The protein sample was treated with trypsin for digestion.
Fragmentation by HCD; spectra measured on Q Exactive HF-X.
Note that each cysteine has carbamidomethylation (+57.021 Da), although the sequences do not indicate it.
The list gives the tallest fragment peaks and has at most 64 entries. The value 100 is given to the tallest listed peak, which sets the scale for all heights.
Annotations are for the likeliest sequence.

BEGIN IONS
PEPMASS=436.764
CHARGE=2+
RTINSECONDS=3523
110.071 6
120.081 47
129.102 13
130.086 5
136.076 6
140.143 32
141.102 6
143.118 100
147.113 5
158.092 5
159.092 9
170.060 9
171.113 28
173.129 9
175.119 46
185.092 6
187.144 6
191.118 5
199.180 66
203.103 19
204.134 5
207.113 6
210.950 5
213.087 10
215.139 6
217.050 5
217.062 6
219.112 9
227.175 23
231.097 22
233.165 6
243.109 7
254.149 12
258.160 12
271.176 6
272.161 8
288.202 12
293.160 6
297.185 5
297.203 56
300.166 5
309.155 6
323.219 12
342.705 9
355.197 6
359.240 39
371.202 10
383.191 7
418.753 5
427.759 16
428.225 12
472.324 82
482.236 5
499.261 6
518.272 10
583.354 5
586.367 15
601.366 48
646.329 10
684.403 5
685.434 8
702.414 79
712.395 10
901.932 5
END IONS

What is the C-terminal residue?
Arginine (R).

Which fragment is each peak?
m/z 143.118: a2
m/z 158.092: y1-NH3
m/z 171.113: b2
m/z 175.119: y1
m/z 187.144: internal-LT-CO
m/z 203.103: internal-TE-CO
m/z 213.087: internal-TE-H2O
m/z 215.139: internal-LT
m/z 231.097: internal-TE
m/z 254.149: b3-H2O
m/z 271.176: y2-NH3
m/z 272.161: b3
m/z 288.202: y2
m/z 342.705: y6-H2O 2+
m/z 359.240: y3
m/z 383.191: b4-H2O
m/z 427.759: p-H2O 2+
m/z 472.324: y4
m/z 583.354: y5-H2O
m/z 601.366: y5
m/z 684.403: y6-H2O
m/z 702.414: y6

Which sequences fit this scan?
GLTELAIR (99%)

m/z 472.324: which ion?
What appears at m/z 472.324 is y4, namely the last 4 residues (LAIR), charge 1+.

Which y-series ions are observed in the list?
y1, y2, y3, y4, y5 and y6.

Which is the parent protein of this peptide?
Uncharacterized protein (A0A0F7SU17), residues 240 to 247.

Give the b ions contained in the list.
b2 and b3.